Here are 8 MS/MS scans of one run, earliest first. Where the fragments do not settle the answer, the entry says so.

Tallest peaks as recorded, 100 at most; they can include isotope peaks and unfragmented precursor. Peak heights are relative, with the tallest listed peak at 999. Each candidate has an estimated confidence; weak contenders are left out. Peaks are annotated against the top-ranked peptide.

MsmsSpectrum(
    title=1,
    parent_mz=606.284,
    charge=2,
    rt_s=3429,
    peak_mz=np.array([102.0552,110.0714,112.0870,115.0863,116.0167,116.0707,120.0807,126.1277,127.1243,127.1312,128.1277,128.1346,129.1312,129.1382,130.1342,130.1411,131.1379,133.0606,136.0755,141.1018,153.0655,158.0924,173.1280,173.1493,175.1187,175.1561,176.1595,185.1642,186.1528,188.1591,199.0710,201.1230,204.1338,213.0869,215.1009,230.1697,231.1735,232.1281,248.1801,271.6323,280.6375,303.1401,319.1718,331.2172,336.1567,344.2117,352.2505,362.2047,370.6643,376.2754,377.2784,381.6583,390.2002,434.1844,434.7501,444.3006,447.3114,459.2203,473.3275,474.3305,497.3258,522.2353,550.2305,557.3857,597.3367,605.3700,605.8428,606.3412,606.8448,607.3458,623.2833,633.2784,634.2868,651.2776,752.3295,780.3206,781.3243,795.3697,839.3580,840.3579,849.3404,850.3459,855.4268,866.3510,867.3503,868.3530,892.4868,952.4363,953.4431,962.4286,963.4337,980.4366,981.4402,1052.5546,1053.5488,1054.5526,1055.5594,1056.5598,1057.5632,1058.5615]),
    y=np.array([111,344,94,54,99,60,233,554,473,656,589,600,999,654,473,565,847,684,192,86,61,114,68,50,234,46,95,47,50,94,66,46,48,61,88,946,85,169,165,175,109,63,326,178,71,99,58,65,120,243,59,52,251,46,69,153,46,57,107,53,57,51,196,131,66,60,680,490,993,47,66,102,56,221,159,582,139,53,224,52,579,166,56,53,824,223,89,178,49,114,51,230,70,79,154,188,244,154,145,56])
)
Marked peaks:
ion	m/z
y1 +N	133.0606
y2 +V	232.1281
b1 +(+229.16)-C(+57.02)	390.2002
b2 +C(+57.02)	550.2305
b3 +T	651.2776
b4 +E	780.3206
b5 +S	867.3503
b6 +L	980.4366
y2-NH3	215.1009
b5-H2O	849.3404
b6-H2O	962.4286
a1	362.2047
a2	522.2353
a3	623.2833
a4	752.3295
a5	839.3580
a6	952.4363
imm E	102.0552
tag ion	230.1697
reporter	126.1277
reporter	127.1243
reporter	127.1312
reporter	128.1277
reporter	128.1346
reporter	129.1312
reporter	129.1382
reporter	130.1342
reporter	130.1411
reporter	131.1379
tag ion M+1	231.1735
b4 M+1	781.3243
a5 M+1	840.3579
b5-H2O M+1	850.3459
b5 M+1	868.3530
a6 M+1	953.4431
b6-H2O M+1	963.4337
b6 M+1	981.4402
Best hit: (+229.16)-C(+57.02)C(+57.02)TESLVN 99%
Modified residues: a TMT 6/10/11-plex tag on the N-terminus, carbamidomethylation on C1 and carbamidomethylation on C2
Formula: C45[13C]4H83N12[15N]O18S2
Bonds covered: 7 of 7
Measured neutral mass: 1210.553 Da

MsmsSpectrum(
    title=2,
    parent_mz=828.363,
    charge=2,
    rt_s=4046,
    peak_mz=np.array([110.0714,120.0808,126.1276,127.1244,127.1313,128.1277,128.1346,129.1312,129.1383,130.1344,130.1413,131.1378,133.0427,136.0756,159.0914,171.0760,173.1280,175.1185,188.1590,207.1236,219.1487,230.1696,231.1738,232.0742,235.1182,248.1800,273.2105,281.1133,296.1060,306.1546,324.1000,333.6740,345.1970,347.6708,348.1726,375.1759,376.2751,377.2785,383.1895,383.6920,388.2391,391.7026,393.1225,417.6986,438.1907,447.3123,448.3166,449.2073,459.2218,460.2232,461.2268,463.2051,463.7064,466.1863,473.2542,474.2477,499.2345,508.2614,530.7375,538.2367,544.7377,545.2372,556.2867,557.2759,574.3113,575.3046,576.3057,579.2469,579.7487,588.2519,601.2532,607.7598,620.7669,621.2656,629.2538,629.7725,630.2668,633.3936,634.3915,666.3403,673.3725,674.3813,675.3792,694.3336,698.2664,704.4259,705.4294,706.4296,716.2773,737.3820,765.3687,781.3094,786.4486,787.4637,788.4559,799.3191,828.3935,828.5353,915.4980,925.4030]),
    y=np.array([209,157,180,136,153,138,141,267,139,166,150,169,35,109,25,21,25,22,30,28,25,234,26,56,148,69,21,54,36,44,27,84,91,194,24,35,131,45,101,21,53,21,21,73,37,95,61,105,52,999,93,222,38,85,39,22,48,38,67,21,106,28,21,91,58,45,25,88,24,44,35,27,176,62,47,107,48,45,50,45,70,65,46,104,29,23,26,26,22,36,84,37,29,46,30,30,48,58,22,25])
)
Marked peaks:
ion	m/z
y2 +FD	281.1133
b1 +(+229.16)-D	345.1970
b2 +D	460.2232
b3 +P	557.2759
b4 +H	694.3336
b5 +A	765.3687
b6 +C(+57.02)	925.4030
b6++	463.2051
b7++ +Y	544.7377
b8++ +S	588.2519
b8-H2O++	579.2469
b9-H2O++	629.7725
a4	666.3403
a5	737.3820
internal PH-CO	207.1236
internal AC(+57.02)	232.0742
internal PH	235.1182
internal C(+57.02)Y-CO	296.1060
internal PHA	306.1546
internal C(+57.02)Y	324.1000
internal PHAC(+57.02)	466.1863
internal PHAC(+57.02)YS	716.2773
imm H	110.0714
imm F	120.0808
imm C(cam)	133.0427
imm Y	136.0756
tag ion	230.1696
reporter	126.1276
reporter	127.1244
reporter	127.1313
reporter	128.1277
reporter	128.1346
reporter	129.1312
reporter	129.1383
reporter	130.1344
reporter	130.1413
reporter	131.1378
tag ion M+1	231.1738
b2 M+1	461.2268
b6++ M+1	463.7064
b7++ M+1	545.2372
b8-H2O++ M+1	579.7487
Best hit: (+229.16)-DDPHAC(+57.02)YSTVFD 99%
Modified residues: a TMT 6/10/11-plex tag on the N-terminus and carbamidomethylation on C6
Formula: C69[13C]4H103N16[15N]O25S
Bonds covered: 9 of 11
Species: Bos taurus
Measured neutral mass: 1654.711 Da

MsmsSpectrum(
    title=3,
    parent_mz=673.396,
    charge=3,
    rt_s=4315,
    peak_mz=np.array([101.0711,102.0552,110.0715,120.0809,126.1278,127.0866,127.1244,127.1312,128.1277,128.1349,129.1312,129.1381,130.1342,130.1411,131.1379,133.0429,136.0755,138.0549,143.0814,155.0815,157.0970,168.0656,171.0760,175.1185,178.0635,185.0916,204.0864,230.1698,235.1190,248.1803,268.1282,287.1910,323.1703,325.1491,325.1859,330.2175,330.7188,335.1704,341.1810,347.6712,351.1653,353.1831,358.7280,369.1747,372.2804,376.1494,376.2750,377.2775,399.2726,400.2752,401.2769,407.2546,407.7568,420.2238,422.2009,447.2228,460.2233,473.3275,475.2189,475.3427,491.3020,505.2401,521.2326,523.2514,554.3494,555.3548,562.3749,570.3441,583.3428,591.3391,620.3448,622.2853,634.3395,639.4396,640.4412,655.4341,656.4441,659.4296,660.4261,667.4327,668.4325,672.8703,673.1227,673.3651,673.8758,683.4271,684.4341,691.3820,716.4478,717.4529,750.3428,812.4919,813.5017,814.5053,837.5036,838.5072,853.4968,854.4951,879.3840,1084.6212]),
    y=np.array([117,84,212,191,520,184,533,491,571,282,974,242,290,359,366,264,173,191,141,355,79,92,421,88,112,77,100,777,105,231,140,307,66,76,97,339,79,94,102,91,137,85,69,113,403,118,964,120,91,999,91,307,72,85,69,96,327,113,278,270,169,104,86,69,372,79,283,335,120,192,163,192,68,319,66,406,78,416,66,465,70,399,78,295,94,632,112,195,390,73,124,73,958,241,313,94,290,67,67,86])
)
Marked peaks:
ion	m/z
y1 +K(+229.16)	376.2750
y2 +V	475.3427
y3 +S	562.3749
y4 +P	659.4296
y4++	330.2175
y5 +G	716.4478
y5++	358.7280
y6 +P	813.5017
y6++	407.2546
y9 +P(+15.99)GT	1084.6212
y10++ +P	591.3391
b1 +(+229.16)-G	287.1910
b2 +I	400.2752
b4 +PG	554.3494
b5 +L	667.4327
b7 +P(+15.99)G	837.5036
a2	372.2804
a5	639.4396
internal PG-CO	127.0866
internal P(+15.99)G-CO	143.0814
internal PG	155.0815
internal PS-CO	157.0970
internal P(+15.99)G	171.0760
internal PS	185.0916
internal P(+15.99)GP	268.1282
internal GPP(+15.99)G	325.1491
internal GLP(+15.99)G	341.1810
internal TPGP	353.1831
internal PP(+15.99)GT	369.1747
internal PP(+15.99)GTPG	523.2514
tag ion	230.1698
reporter	126.1278
reporter	127.1244
reporter	127.1312
reporter	128.1277
reporter	128.1349
reporter	129.1312
reporter	129.1381
reporter	130.1342
reporter	130.1411
reporter	131.1379
y4++ M+1	330.7188
y1 M+1	377.2775
b2 M+1	401.2769
y6++ M+1	407.7568
b4 M+1	555.3548
a5 M+1	640.4412
b5 M+1	668.4325
y5 M+1	717.4529
y6 M+1	814.5053
b7 M+1	838.5072
Best hit: (+229.16)-GIPGLP(+15.99)GPP(+15.99)GTPGPSVK(+229.16) 35%; alternatively (+229.16)-GIP(+15.99)GLPGPP(+15.99)GTPGPSVK(+229.16) 20%; alternatively (+229.16)-GIP(+15.99)GLP(+15.99)GPPGTPGPSVK(+229.16) 15%
The peaks do not settle the modification site.
Measured neutral mass: 2017.166 Da

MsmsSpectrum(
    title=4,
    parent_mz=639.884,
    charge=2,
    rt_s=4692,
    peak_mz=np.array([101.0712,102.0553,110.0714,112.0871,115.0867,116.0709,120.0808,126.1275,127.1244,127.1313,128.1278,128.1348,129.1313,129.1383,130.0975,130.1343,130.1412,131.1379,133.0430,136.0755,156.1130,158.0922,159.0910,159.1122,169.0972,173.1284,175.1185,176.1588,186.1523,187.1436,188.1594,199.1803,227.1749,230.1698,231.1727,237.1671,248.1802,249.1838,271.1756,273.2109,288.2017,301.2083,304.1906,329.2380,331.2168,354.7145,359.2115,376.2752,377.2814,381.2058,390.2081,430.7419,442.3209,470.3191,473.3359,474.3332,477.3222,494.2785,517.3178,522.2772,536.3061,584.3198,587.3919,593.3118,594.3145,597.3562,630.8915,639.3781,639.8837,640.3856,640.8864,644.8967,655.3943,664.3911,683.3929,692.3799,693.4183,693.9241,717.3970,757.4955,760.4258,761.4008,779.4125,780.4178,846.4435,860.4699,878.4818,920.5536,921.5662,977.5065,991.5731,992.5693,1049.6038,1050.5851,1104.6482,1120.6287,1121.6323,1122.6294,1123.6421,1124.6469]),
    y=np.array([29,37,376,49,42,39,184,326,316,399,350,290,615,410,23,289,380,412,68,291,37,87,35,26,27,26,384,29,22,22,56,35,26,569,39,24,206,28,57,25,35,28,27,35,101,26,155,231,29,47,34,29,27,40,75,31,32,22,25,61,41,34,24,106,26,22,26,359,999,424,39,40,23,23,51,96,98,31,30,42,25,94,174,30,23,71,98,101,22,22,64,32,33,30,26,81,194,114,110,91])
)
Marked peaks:
ion	m/z
y1 +R	175.1185
y2 +L	288.2017
y5 +SVL	587.3919
y7 +AV	757.4955
y8 +Y	920.5536
b1 +(+229.16)-E	359.2115
b2 +Y	522.2772
b3 +A	593.3118
b4 +V	692.3799
b5 +S	779.4125
b6 +V	878.4818
b7 +L	991.5731
b8 +L	1104.6482
y1-NH3	158.0922
y2-NH3	271.1756
b5-H2O	761.4008
b6-H2O	860.4699
a1	331.2168
a2	494.2785
precursor++	639.8837
imm E	102.0553
imm R-NH3	112.0871
imm Y	136.0755
tag ion	230.1698
reporter	126.1275
reporter	127.1244
reporter	127.1313
reporter	128.1278
reporter	128.1348
reporter	129.1313
reporter	129.1383
reporter	130.1343
reporter	130.1412
reporter	131.1379
tag ion M+1	231.1727
b3 M+1	594.3145
precursor++ M+1	640.3856
precursor++ M+2	640.8864
b5 M+1	780.4178
b7 M+1	992.5693
Best hit: (+229.16)-EYAVSVLLR 99%
Modified residues: a TMT 6/10/11-plex tag on the N-terminus
Formula: C56[13C]4H100N13[15N]O16
Bonds covered: 8 of 8
Species: Bos taurus
Measured neutral mass: 1277.753 Da

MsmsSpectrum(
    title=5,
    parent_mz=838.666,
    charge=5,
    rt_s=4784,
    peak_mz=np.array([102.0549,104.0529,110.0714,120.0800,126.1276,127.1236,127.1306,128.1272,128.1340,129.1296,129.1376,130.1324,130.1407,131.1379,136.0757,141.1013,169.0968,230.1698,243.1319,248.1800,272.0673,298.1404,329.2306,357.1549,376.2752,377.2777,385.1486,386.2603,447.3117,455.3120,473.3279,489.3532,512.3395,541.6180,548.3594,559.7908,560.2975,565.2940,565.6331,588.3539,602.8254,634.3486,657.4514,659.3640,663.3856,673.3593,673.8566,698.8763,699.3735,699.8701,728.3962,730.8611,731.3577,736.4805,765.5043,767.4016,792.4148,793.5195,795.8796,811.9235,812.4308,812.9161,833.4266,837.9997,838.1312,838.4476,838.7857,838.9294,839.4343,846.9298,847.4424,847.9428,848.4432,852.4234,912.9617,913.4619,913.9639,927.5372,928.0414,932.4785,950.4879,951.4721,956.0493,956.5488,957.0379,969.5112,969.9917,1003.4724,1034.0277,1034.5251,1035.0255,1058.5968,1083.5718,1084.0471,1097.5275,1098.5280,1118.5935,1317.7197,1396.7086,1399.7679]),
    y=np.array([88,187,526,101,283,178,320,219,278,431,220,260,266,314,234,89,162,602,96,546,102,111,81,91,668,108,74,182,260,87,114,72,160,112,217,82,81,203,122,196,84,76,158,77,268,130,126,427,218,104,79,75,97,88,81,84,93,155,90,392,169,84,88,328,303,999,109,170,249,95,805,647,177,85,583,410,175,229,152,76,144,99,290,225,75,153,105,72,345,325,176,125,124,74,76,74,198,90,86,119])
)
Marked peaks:
ion	m/z
y1 +K(+229.16)	376.2752
y2 +A	447.3117
y3 +T	548.3594
y4 +D	663.3856
y5 +E	792.4148
y7 +GT	950.4879
y9 +PA	1118.5935
y9++	559.7908
y12 +PAL	1399.7679
y14++ +PK(+229.16)	927.5372
y15++ +G	956.0493
y7-H2O	932.4785
internal AEP	298.1404
internal GPK(+229.16)	512.3395
imm E	102.0549
imm M	104.0529
imm H	110.0714
tag ion	230.1698
reporter	126.1276
reporter	127.1236
reporter	127.1306
reporter	128.1272
reporter	128.1340
reporter	129.1296
reporter	129.1376
reporter	130.1324
reporter	130.1407
reporter	131.1379
y1 M+1	377.2777
y9++ M+1	560.2975
y14++ M+1	928.0414
y15++ M+1	956.5488
Best hit: (+229.16)-ARVHVSEEGAEPEAMLEVLGPK(+229.16)PALPAGTEDTAK(+229.16) isolated at M+2 90%
Modified residues: a TMT 6/10/11-plex tag on the N-terminus, a TMT 6/10/11-plex tag on K22 and a TMT 6/10/11-plex tag on K34
Formula: C175[13C]12H307N44[15N]3O58S
Bonds covered: 10 of 33
Species: Bos taurus
Measured neutral mass: 4188.294 Da (M+2 peak)

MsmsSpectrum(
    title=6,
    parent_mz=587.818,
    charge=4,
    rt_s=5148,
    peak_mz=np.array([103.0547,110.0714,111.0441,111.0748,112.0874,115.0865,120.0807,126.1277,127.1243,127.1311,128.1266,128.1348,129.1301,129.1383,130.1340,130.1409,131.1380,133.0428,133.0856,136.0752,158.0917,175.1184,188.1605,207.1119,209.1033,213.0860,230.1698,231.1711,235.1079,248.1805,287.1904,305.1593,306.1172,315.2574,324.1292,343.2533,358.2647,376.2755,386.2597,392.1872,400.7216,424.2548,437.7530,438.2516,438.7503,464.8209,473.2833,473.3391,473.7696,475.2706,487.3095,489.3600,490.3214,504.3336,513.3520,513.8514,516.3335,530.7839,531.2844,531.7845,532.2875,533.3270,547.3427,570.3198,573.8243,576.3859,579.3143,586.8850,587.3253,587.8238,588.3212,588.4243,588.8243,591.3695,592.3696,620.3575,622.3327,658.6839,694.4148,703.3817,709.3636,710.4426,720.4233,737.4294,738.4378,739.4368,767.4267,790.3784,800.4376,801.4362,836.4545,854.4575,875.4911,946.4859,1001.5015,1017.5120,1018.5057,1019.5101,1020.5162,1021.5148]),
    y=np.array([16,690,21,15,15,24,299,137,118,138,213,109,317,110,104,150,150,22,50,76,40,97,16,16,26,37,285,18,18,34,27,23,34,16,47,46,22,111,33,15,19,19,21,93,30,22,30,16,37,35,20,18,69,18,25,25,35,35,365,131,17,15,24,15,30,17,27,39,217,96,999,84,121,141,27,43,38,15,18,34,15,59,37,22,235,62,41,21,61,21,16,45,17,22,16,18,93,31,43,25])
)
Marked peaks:
ion	m/z
y1 +K(+229.16)	376.2755
y4 +D(-18.01)TE	703.3817
y5 +P	800.4376
y5++	400.7216
b1 +(+229.16)-L	343.2533
b2 +F	490.3214
b3 +T	591.3695
b4 +F	738.4378
b5 +H	875.4911
b5++	438.2516
b6++ +A	473.7696
b7++ +D	531.2844
y1-H2O	358.2647
y2-H2O	487.3095
b4-H2O	720.4233
b10-H2O++	709.3636
a1	315.2574
a4	710.4426
internal HA	209.1033
internal HAD	324.1292
imm H	110.0714
imm F	120.0807
imm C(cam)	133.0428
tag ion	230.1698
reporter	126.1277
reporter	127.1243
reporter	127.1311
reporter	128.1266
reporter	128.1348
reporter	129.1301
reporter	129.1383
reporter	130.1340
reporter	130.1409
reporter	131.1380
imm H M+1	111.0748
tag ion M+1	231.1711
b5++ M+1	438.7503
b7++ M+1	531.7845
b7++ M+2	532.2875
b3 M+1	592.3696
b4 M+1	739.4368
y5 M+1	801.4362
Best hit: (+229.16)-LFTFHADIC(+57.02)TLPD(-18.01)TEK(+229.16) 30%; alternatively (+229.16)-LFTFHADIC(+57.02)TLPDT(-18.01)EK(+229.16) 30%; alternatively (+229.16)-LFTFHADIC(+57.02)TLPDTE(-18.01)K(+229.16) 30%
The peaks do not settle the modification site.
Species: Bos taurus
Measured neutral mass: 2347.243 Da

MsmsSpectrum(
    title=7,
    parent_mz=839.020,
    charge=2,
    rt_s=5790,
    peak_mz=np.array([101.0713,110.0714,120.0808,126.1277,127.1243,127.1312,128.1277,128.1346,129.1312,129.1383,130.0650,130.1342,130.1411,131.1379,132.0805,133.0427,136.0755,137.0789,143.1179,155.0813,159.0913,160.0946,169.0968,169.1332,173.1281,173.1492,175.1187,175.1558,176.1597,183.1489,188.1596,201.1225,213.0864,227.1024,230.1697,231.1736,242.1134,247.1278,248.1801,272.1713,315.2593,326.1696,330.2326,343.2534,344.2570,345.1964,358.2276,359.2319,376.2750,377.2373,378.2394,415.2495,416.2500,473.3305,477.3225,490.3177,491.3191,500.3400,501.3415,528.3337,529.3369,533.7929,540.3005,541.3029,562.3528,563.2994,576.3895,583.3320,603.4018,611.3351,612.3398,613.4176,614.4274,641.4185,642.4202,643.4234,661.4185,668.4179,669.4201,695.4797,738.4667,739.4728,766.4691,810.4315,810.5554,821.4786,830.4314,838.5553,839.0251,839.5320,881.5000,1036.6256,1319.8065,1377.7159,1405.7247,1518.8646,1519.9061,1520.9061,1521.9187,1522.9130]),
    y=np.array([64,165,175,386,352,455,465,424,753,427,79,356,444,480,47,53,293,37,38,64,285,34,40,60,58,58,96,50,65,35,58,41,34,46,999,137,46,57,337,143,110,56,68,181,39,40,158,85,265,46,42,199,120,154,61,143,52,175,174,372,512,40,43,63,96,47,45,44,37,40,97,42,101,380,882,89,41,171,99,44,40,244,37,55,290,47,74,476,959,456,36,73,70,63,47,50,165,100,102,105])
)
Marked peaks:
ion	m/z
y1 +K(+229.16)	376.2750
y3 +SL	576.3895
y7	1036.6256
y10 +GLL	1319.8065
b1 +(+229.16)-Q	358.2276
b2 +G	415.2495
b3 +L	528.3337
b4 +L	641.4185
b5 +P	738.4667
a1	330.2326
a3	500.3400
a4	613.4176
imm Q	101.0713
tag ion	230.1697
reporter	126.1277
reporter	127.1243
reporter	127.1312
reporter	128.1277
reporter	128.1346
reporter	129.1312
reporter	129.1383
reporter	130.1342
reporter	130.1411
reporter	131.1379
tag ion M+1	231.1736
b1 M+1	359.2319
b2 M+1	416.2500
Best hit: (+229.16)-QGLLPVLESLK(+229.16) with a sodium ion in place of a proton (+21.982 Da) (unlocalised) 90%
Species: Bos taurus
Measured neutral mass: 1676.025 Da

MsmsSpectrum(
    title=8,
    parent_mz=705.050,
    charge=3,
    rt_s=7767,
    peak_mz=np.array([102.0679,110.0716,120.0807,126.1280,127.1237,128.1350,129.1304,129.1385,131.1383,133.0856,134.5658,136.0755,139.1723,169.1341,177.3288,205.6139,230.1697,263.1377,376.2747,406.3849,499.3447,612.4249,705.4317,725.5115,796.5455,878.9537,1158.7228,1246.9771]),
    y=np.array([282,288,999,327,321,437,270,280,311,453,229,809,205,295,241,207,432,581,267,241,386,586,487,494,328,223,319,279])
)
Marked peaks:
ion	m/z
y2 +PF	263.1377
b3 +(+229.16)-GLV	499.3447
b4 +L	612.4249
b5 +I	725.5115
b6 +A	796.5455
imm F	120.0807
imm Y	136.0755
tag ion	230.1697
reporter	126.1280
reporter	127.1237
reporter	128.1350
reporter	129.1304
reporter	129.1385
reporter	131.1383
Best hit: (+229.16)-GLVLIAFSQYLQQC(+57.02)PF 90%
Modified residues: a TMT 6/10/11-plex tag on the N-terminus and carbamidomethylation on C14
Formula: C97[13C]4H154N21[15N]O25S
Bonds covered: 5 of 15
Species: Bos taurus
Measured neutral mass: 2112.128 Da

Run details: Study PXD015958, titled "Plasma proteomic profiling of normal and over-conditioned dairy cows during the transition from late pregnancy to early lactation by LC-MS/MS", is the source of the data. The sample material stems from Bos taurus. Recorded for this sample: strain: Holstein; material: blood plasma. Protease: trypsin. Measured on Q Exactive Plus.